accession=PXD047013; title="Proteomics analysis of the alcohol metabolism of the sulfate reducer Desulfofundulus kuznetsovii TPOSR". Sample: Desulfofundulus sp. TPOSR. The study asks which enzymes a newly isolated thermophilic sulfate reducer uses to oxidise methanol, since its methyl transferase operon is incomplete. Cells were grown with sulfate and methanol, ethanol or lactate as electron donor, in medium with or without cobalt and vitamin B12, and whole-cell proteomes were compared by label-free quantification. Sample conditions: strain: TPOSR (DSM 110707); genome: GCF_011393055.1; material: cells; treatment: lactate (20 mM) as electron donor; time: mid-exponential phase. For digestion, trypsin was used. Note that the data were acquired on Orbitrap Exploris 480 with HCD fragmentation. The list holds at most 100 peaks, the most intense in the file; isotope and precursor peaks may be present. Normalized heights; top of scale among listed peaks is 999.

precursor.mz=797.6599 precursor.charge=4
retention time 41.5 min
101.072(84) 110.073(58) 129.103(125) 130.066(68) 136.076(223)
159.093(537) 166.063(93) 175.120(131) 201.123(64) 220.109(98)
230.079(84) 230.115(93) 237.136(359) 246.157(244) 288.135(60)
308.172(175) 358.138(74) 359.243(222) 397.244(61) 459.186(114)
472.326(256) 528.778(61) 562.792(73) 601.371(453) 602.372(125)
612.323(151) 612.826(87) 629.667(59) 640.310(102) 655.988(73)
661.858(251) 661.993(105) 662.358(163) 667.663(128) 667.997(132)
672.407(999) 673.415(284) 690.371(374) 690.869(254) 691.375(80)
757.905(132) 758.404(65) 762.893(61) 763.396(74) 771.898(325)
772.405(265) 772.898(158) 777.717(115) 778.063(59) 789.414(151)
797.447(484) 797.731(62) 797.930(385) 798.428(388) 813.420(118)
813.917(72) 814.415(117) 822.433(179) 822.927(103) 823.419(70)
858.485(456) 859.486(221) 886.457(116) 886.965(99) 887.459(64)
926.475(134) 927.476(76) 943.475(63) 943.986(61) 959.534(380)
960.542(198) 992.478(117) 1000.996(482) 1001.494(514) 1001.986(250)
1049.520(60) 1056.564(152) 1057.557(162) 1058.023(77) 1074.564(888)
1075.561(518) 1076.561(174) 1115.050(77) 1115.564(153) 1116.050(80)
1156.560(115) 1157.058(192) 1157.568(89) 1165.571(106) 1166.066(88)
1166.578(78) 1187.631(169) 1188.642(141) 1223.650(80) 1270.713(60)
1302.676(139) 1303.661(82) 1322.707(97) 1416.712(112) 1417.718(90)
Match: VHASSGTTGKPTVVGYTQNDIN(+0.98)TWAELIAR - firm
Mods: deamidation on N22; Molecular formula: C139H219N39O47; Calculated mass: 3186.5946 Da; Mass error: +5.0 ppm; Source protein: Phenylacetate-coenzyme A ligase (SAMN02745219_02953, A0A1M6KRF4); Residues: 87-116; Neutral mass: 3186.610 Da; Residues the ladder does not order: V1-H2, S4-T7, T8-K10, P11-T12
Ions assigned: 175.120 y1, 246.157 y2, 359.243 y3, 472.326 y4, 601.371 y5, 672.407 y6, 858.485 y7, 959.534 y8, 1074.564 y9, 1302.676 y11, 1416.712 y12, 823.419 y14++, 237.136 b2, 308.172 b3, 640.310 b7, 926.475 b10, 562.792 b12++, 1223.650 b13, 612.323 b13++, 1322.707 b14, 661.858 b14++, 690.371 b15++, 771.898 b16++, 822.433 b17++, 886.457 b18++, 943.475 b19++, 1000.996 b20++, 667.663 b20+++, 1115.050 b22++, 1165.571 b23++, 1056.564 y9-H2O, 528.778 y9-H2O++, 762.893 b16-H2O++, 763.396 b16-NH3++, 813.420 b17-H2O++, 992.478 b20-NH3++, 1156.560 b23-H2O++, 1157.058 b23-NH3++, 201.123 TV internal, 230.079 ND internal, 230.115 TQ internal, 288.135 TW internal, 358.138 QND internal, 397.244 PTVV internal, 459.186 TQND internal, 101.072 imm(Q), 110.073 imm(H), 136.076 imm(Y), 159.093 imm(W), 602.372 y5 isotope, 612.826 b13++ isotope, 662.358 b14++ isotope, 667.997 b20+++ isotope, 673.415 y6 isotope, 690.869 b15++ isotope, 691.375 b15++ 2nd isotope, 772.405 b16++ isotope, 813.917 b17-H2O++ isotope, 814.415 b17-H2O++ 2nd isotope, 822.927 b17++ isotope, 859.486 y7 isotope, 886.965 b18++ isotope, 887.459 b18++ 2nd isotope, 927.476 b10 isotope, 960.542 y8 isotope, 1001.494 b20++ isotope, 1075.561 y9 isotope, 1076.561 y9 2nd isotope, 1157.568 b23-NH3++ isotope, 1166.066 b23++ isotope, 1166.578 b23++ 2nd isotope, 1417.718 y12 isotope